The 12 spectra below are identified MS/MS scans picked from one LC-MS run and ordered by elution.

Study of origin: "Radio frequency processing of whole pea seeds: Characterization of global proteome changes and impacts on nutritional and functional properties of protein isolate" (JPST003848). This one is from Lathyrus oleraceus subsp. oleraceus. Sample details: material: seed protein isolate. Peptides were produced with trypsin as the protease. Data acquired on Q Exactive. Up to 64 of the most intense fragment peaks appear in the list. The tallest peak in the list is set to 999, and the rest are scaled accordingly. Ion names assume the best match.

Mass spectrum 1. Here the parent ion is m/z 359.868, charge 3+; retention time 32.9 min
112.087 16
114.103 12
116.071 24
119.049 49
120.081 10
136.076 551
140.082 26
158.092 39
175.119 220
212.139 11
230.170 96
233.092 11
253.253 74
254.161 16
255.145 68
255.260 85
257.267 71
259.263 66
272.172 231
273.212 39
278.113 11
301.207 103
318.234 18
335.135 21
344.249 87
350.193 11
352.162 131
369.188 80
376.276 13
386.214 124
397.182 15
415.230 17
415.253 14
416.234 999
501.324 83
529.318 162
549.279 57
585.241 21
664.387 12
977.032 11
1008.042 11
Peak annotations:
- y1, 175.12
- y2, 272.17
- y3, 386.21
- y4, 549.28
- b1, 301.21
- b2, 416.23
- b3, 529.32
- y1-NH3, 158.09
- y2-H2O, 254.16
- y2-NH3, 255.15
- y3-NH3, 369.19
- a1, 273.21
- a3, 501.32
- YN internal, 278.11
- immonium R-NH3, 112.09
- immonium Y, 136.08
- intact tag, 230.17
Proposed peptide: [TMT6plex]-ADLYNPR
How sure: 0.99
Residues whose order the peaks leave open: none

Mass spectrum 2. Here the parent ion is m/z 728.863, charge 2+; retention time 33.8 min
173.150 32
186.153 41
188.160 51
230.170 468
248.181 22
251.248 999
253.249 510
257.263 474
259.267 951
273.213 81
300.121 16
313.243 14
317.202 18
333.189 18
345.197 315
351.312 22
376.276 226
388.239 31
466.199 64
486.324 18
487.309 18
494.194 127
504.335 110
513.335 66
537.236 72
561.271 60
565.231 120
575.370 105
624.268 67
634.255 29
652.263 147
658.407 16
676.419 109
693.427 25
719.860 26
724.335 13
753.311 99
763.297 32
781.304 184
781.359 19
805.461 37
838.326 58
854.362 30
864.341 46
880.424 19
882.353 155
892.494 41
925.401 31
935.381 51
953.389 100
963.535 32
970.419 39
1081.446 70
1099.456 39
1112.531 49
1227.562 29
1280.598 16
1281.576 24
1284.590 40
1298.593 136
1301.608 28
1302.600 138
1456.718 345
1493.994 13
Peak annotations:
- y1, 376.28
- y2, 504.34
- y3, 575.37
- y4, 676.42
- y5, 805.46
- y6, 892.49
- y7, 963.54
- y8, 1112.53
- b1, 345.20
- b2, 494.19
- b3, 565.23
- b4, 652.26
- b5, 781.30
- b6, 882.35
- b7, 953.39
- b8, 1081.45
- y2-H2O, 486.32
- y2-NH3, 487.31
- y4-H2O, 658.41
- b4-H2O, 634.26
- b5-H2O, 763.30
- b6-H2O, 864.34
- b7-H2O, 935.38
- a1, 317.20
- a2, 466.20
- a3, 537.24
- a4, 624.27
- a5, 753.31
- a6, 854.36
- a7, 925.40
- p-H2O^2, 719.86
- p, 1456.72
- intact tag, 230.17
Proposed peptide: [+229.1629]-DC[+45.9877]ASETAQK[+229.1629]
How sure: 0.90
Apparently also in the isolation window: [TMT6plex]-DTDYGVGGGTTGDPM[Oxidation]HK[TMT6plex] (3+, m/z 728.02): y2 513.34, b3 561.27, b4 724.34, b5 781.36, b6 880.42

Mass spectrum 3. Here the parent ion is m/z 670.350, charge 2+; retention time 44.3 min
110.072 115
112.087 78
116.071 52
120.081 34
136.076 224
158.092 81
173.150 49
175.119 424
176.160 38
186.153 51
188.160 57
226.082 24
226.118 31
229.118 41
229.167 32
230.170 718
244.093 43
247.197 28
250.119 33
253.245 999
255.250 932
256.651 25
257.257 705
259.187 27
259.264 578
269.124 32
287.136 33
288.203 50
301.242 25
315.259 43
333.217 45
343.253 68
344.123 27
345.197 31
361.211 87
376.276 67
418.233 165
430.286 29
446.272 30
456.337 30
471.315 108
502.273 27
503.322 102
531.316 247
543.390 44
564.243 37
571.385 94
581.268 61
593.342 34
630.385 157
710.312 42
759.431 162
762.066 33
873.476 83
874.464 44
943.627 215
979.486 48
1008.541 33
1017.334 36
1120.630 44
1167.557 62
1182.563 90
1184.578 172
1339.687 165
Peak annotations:
- y1, 175.12
- y4, 581.27
- y5, 710.31
- y8, 979.49
- b1, 361.21
- b2, 418.23
- b3, 531.32
- b4, 630.39
- b5, 759.43
- b6, 873.48
- y1-NH3, 158.09
- y2-NH3, 287.14
- y4-NH3, 564.24
- a1, 333.22
- a3, 503.32
- p, 1339.69
- immonium R-NH3, 112.09
- immonium Y, 136.08
- intact tag, 230.17
Proposed peptide: [TMT6plex]-MGIVENYER
How sure: 0.99
Residues whose order the peaks leave open: Y7-E8

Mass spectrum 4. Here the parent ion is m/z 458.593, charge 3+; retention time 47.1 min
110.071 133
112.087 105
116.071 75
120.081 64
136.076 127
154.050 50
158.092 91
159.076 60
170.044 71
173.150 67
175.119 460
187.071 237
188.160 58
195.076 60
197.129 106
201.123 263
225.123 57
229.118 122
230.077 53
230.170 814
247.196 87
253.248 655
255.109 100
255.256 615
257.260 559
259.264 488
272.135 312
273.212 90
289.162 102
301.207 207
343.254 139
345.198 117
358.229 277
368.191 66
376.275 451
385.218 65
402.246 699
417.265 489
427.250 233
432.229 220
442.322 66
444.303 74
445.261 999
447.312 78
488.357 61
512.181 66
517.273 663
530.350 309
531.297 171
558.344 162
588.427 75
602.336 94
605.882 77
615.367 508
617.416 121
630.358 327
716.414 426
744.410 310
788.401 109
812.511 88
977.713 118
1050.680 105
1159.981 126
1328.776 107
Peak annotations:
- y1, 175.12
- y2, 289.16
- y3, 402.25
- y4, 517.27
- y5, 630.36
- b1, 301.21
- b2, 358.23
- b3, 445.26
- b4, 558.34
- b5, 615.37
- b6, 744.41
- y1-NH3, 158.09
- y2-NH3, 272.14
- y3-NH3, 385.22
- b3-H2O, 427.25
- a1, 273.21
- a3, 417.27
- a4, 530.35
- a6, 716.41
- GE-CO internal, 159.08
- GE internal, 187.07
- SL internal, 201.12
- ID internal, 229.12
- immonium R-NH3, 112.09
- intact tag, 230.17
Proposed peptide: [TMT6plex]-AGSLGEIDINR
How sure: 0.99
Residues whose order the peaks leave open: none

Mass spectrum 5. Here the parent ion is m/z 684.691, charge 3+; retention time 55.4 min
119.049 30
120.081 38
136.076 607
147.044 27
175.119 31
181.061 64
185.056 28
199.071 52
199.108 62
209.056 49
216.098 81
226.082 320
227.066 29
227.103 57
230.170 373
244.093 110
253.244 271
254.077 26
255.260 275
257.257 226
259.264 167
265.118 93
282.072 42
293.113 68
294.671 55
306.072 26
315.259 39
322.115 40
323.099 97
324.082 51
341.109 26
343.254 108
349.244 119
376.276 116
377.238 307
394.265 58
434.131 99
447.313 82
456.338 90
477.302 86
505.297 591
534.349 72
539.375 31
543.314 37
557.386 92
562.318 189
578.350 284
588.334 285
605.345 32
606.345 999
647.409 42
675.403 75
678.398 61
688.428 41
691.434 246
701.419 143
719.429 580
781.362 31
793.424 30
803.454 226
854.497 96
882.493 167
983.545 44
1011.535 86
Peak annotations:
- y1, 376.28
- y2, 447.31
- y3, 534.35
- y5, 678.40
- y6, 793.42
- b1, 343.25
- b2, 456.34
- b3, 557.39
- b4, 688.43
- b5, 803.45
- b3-H2O, 539.38
- b7-H2O, 983.55
- a1, 315.26
- intact tag, 230.17
Proposed peptide: [TMT6plex]-LITMDTPEEDGSSAK[TMT6plex]
How sure: 0.90
Residues whose order the peaks leave open: T6-E9, G11-S12

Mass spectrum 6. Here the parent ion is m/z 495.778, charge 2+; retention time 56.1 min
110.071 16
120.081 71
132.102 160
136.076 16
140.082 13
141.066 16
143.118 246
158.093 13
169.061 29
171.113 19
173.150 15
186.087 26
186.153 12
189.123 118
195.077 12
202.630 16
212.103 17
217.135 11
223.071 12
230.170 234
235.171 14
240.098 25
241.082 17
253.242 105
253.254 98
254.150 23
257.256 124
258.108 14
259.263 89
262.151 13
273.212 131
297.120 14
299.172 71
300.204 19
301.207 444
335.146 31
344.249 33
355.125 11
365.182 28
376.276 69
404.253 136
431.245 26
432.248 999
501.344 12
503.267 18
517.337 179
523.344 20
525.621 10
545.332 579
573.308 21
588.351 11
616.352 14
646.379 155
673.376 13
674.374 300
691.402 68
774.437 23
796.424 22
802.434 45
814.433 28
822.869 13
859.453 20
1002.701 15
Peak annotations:
- y1, 132.10
- y2, 189.12
- b1, 301.21
- b2, 432.25
- b3, 545.33
- b4, 674.37
- b5, 802.43
- b6, 859.45
- y2-H2O, 171.11
- y3-H2O, 299.17
- a1, 273.21
- a2, 404.25
- a3, 517.34
- a4, 646.38
- a5, 774.44
- QG-CO internal, 158.09
- QG internal, 186.09
- EQ-H2O internal, 240.10
- EQ internal, 258.11
- intact tag, 230.17
Proposed peptide: [TMT6plex]-AMLEQGI
How sure: 0.99
Residues whose order the peaks leave open: none

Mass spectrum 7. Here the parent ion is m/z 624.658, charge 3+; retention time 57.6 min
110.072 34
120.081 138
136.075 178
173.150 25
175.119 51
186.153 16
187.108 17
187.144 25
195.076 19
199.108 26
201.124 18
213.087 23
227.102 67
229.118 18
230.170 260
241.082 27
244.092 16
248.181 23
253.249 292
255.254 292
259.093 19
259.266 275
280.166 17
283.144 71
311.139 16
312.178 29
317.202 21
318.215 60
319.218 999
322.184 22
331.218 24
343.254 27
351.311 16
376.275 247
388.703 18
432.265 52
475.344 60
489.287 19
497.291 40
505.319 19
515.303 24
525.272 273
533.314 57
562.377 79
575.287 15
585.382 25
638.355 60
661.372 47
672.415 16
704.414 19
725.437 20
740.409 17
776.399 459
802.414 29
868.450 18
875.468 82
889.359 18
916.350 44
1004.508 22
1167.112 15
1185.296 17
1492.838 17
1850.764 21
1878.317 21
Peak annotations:
- y1, 376.28
- y2, 525.27
- y3, 638.36
- y5, 868.45
- b1, 331.22
- b2, 432.27
- b3, 533.31
- b4, 661.37
- b5, 776.40
- b6, 875.47
- b7, 1004.51
- b3-H2O, 515.30
- a3, 505.32
- intact tag, 230.17
Proposed peptide: [+229.1629]-TTTQDVEETIC[+45.9877]K[+229.1629]
How sure: 0.90

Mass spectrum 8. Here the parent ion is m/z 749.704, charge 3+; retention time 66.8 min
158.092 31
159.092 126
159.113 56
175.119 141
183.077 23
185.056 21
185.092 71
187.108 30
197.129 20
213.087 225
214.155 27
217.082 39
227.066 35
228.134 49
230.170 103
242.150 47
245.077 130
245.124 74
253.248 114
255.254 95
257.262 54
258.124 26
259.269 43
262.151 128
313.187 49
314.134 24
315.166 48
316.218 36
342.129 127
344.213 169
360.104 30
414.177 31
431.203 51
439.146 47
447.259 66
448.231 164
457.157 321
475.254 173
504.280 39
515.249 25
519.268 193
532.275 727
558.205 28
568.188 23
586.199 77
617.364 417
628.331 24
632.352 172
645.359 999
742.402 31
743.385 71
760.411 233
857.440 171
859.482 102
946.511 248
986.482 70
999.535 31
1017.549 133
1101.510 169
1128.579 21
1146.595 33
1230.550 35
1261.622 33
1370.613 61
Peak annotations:
- y1, 175.12
- y2, 262.15
- y3, 448.23
- y4, 519.27
- y5, 632.35
- y6, 760.41
- y7, 859.48
- y8, 946.51
- y9, 1017.55
- y10, 1146.60
- y11, 1261.62
- b1, 344.21
- b2, 475.25
- b3, 532.28
- b4, 645.36
- b6, 857.44
- b7, 986.48
- b8, 1101.51
- b9, 1230.55
- y1-NH3, 158.09
- y2-NH3, 245.12
- y3-NH3, 431.20
- y6-NH3, 743.39
- y9-H2O, 999.54
- y10-H2O, 1128.58
- b3-NH3, 515.25
- b4-NH3, 628.33
- b11-H2O, 1370.61
- a1, 316.22
- a2, 447.26
- a3, 504.28
- a4, 617.36
- SV-CO internal, 159.11
- PD-CO internal, 185.09
- SV internal, 187.11
- PD internal, 213.09
- QL-CO internal, 214.16
- DE-CO internal, 217.08
- DE-H2O internal, 227.07
- VQ internal, 228.13
- QL internal, 242.15
- DE internal, 245.08
- AW internal, 258.12
- QLA internal, 313.19
- SVQ internal, 315.17
- PDE internal, 342.13
- DED internal, 360.10
- PDED internal, 457.16
- PDEDE internal, 586.20
- immonium W, 159.09
- intact tag, 230.17
Proposed peptide: [TMT6plex]-NMGLPDEDEASVQLAWSR
How sure: 0.99
Residues whose order the peaks leave open: P5-D6

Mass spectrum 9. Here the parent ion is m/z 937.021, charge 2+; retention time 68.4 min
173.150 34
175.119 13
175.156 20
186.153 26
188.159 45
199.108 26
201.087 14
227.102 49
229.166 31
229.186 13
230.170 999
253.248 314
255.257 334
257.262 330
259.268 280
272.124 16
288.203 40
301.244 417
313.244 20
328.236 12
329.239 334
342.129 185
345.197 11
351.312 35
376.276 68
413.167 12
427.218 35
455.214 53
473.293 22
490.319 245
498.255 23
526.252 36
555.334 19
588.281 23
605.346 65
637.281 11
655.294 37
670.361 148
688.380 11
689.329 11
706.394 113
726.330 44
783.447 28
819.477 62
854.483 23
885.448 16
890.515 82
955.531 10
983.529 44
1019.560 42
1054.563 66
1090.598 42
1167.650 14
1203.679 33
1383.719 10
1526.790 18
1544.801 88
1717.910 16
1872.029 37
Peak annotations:
- y1, 376.28
- y2, 490.32
- y3, 605.35
- y4, 706.39
- y5, 819.48
- y6, 890.52
- y7, 1019.56
- y8, 1090.60
- y9, 1203.68
- y12, 1544.80
- b1, 329.24
- b3, 555.33
- b4, 670.36
- b5, 783.45
- b6, 854.48
- b7, 983.53
- b8, 1054.56
- b9, 1167.65
- b11, 1383.72
- y2-NH3, 473.29
- y4-H2O, 688.38
- y12-H2O, 1526.79
- a1, 301.24
- a7, 955.53
- AEA internal, 272.12
- PED internal, 342.13
- PEDL internal, 455.21
- PEDLA internal, 526.25
- PEDLAE internal, 655.29
- intact tag, 230.17
Proposed peptide: [TMT6plex]-VPEDLAEAITDNK[TMT6plex]
How sure: 0.99
Residues whose order the peaks leave open: P2-E3

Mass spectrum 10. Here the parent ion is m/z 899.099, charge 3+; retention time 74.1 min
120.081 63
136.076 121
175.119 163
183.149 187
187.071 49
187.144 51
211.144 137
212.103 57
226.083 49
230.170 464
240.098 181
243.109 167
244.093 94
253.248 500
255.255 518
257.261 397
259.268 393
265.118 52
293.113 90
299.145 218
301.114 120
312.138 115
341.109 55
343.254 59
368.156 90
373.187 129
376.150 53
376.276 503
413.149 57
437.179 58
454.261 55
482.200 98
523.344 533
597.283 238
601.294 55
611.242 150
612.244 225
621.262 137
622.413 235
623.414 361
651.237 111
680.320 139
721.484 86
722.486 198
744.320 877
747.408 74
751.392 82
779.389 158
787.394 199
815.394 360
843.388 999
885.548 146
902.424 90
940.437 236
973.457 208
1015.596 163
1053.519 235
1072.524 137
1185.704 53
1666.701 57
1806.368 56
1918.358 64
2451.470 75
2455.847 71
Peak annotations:
- y1, 175.12
- y3, 437.18
- b3, 597.28
- b3^2, 299.15
- b4, 744.32
- b5, 843.39
- b6, 940.44
- b7, 1053.52
- b17^2, 1072.52
- y5-CH4SO, 601.29
- y7-CH4SO, 787.39
- y8-CH4SO, 902.42
- y9-CH4SO, 973.46
- b4-CH4SO, 680.32
- b5-CH4SO, 779.39
- a2, 454.26
- a5, 815.39
- LDM[Oxidation] internal, 376.15
- immonium Y, 136.08
- intact tag, 230.17
Proposed peptide: [TMT6plex]-DHDM[Oxidation]VPLYETLVADSVLDM[Oxidation]DR
How sure: 0.90
Residues whose order the peaks leave open: D1-D3, Y8-L17, M19-D20

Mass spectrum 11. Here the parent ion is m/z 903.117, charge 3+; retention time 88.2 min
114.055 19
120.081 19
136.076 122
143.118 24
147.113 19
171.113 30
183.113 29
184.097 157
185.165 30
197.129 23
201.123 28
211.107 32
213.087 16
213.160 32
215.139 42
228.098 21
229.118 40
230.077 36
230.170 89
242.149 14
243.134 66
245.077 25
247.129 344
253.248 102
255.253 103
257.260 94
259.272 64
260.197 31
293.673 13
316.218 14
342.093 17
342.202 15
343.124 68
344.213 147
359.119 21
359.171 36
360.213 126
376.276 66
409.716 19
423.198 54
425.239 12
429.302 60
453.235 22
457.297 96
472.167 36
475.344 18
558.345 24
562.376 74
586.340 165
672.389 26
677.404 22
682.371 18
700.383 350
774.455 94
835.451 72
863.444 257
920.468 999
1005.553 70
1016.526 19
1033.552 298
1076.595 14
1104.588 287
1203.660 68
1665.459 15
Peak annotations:
- y1, 376.28
- y2, 475.34
- y3, 562.38
- y4, 677.40
- y5, 774.46
- b1, 114.06
- b2, 228.10
- b3, 343.12
- b4, 472.17
- immonium F, 120.08
- immonium Y, 136.08
- intact tag, 230.17
Proposed peptide: [Acetyl]-ANDELQSLDLGYDPNFVPDSVK[TMT6plex]
How sure: 0.90
Residues whose order the peaks leave open: L5-V17

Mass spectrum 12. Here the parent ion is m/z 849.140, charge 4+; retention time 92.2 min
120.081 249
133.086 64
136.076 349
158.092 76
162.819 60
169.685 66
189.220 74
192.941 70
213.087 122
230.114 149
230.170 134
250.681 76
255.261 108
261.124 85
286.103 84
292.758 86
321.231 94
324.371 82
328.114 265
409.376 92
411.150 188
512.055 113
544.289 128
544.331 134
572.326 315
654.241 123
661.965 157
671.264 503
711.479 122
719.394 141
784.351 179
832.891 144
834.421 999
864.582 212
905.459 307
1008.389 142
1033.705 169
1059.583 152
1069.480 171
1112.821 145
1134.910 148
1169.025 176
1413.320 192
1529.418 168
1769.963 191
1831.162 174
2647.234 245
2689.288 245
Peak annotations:
- y3, 411.15
- y5, 671.26
- y6, 784.35
- y9, 1069.48
- b3, 572.33
- b4, 719.39
- b5, 834.42
- b6, 905.46
- y1-NH3, 158.09
- y5-NH3, 654.24
- a3, 544.33
- PD internal, 213.09
- PY internal, 261.12
- PDD internal, 328.11
- immonium F, 120.08
- immonium Y, 136.08
- intact tag, 230.17
Proposed peptide: [+229.1629]-ENVFDAPDDTYILDSAEEAGVELPYSC[+45.9877]R
How sure: 0.90